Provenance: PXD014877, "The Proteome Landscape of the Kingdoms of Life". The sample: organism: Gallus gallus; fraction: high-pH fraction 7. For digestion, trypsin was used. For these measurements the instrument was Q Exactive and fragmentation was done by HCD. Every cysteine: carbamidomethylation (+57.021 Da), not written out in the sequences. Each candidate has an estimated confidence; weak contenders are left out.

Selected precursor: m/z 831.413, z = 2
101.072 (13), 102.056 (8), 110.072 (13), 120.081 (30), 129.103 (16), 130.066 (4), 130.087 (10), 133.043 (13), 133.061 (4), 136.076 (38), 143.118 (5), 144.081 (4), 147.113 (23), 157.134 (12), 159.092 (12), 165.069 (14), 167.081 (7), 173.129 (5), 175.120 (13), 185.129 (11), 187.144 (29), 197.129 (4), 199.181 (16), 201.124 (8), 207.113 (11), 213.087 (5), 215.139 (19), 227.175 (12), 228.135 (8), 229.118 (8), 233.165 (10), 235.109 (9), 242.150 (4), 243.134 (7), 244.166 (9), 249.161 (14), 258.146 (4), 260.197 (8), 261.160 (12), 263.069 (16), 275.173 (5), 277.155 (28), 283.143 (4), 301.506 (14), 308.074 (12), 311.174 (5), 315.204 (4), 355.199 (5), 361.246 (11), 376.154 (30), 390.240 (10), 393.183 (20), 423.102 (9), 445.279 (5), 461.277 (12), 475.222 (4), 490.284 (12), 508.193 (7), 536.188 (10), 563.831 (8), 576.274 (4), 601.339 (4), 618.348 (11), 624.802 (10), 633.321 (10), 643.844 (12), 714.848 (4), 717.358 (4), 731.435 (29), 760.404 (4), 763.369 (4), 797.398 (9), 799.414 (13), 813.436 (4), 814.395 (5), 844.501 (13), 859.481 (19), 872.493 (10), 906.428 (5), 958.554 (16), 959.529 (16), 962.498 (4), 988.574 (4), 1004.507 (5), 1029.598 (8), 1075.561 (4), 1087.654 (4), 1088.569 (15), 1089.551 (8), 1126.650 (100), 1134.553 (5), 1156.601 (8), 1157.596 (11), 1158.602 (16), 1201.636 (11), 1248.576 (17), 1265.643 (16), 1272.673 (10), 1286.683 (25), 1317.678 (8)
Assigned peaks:
* 147.113 = y1+ +K
* 260.197 = y2+ +L
* 361.246 = y3+ +T
* 490.284 = y4+ +E
* 618.348 = y5+ +Q
* 731.435 = y6+ +L
* 958.554 = y8+ +NI
* 1029.598 = y9+ +A
* 1126.650 = y10+ +P
* 563.831 = y10++
* 1286.683 = y11+ +C
* 643.844 = y11++
* 717.358 = y12++ +M[Oxidation]
* 229.118 = b2+ +ID
* 376.154 = b3+ +M[Oxidation]
* 536.188 = b4+ +C
* 129.103 = y1-H2O+
* 130.087 = y1-NH3+
* 201.124 = a2+
* 508.193 = a4+
* 799.414 = precursor-CH4SO++
* 283.143 = int PAN
* 423.102 = int DM[Oxidation]C
* 101.072 = immonium Q
* 102.056 = immonium E
* 133.043 = immonium C(cam)
Match: IDM[Oxidation]CPANILQETLK
How sure: very high, 99%
Modifications: oxidation on M3
Monoisotopic mass: 1660.8164 Da
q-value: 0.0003